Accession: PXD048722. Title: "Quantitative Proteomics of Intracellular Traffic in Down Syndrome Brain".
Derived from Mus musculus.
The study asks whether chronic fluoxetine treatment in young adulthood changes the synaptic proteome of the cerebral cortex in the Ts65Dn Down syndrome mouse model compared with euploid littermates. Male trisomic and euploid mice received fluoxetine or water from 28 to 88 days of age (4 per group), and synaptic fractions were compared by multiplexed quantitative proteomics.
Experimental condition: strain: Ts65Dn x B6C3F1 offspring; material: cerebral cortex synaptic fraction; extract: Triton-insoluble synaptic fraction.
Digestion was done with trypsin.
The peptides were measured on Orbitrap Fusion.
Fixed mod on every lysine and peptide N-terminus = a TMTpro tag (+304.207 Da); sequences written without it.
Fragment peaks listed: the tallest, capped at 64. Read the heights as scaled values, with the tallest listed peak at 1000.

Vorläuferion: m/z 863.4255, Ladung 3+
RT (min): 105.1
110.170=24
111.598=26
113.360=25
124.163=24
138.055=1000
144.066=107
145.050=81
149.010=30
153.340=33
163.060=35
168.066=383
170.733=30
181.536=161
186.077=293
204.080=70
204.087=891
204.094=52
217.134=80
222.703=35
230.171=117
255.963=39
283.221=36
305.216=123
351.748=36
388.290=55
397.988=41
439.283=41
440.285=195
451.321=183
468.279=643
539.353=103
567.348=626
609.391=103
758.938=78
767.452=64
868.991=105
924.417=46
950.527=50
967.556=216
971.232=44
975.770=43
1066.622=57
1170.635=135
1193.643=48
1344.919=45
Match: YVPFN(HexNAc2Hex4)GTK
Reliability: 0.90
Precursor mass error: -0.1 ppm
Share of listed intensity explained: 77%
Organism: Mus musculus
Observed mass: 2587.255 Da
Explained peaks:
m/z 138.055: oxonium HexNAc fragment
m/z 144.066: oxonium HexNAc fragment
m/z 168.066: oxonium HexNAc-2H2O
m/z 186.077: oxonium HexNAc-H2O
m/z 204.087: oxonium HexNAc
m/z 305.216: whole tag
m/z 440.285: a1
m/z 451.321: y1
m/z 468.279: b1
m/z 539.353: a2
m/z 567.348: b2
m/z 609.391: y3
m/z 767.452: Y0^2
m/z 868.991: Y1^2
m/z 950.527: y6-NH3
m/z 967.556: y6
m/z 1066.622: y7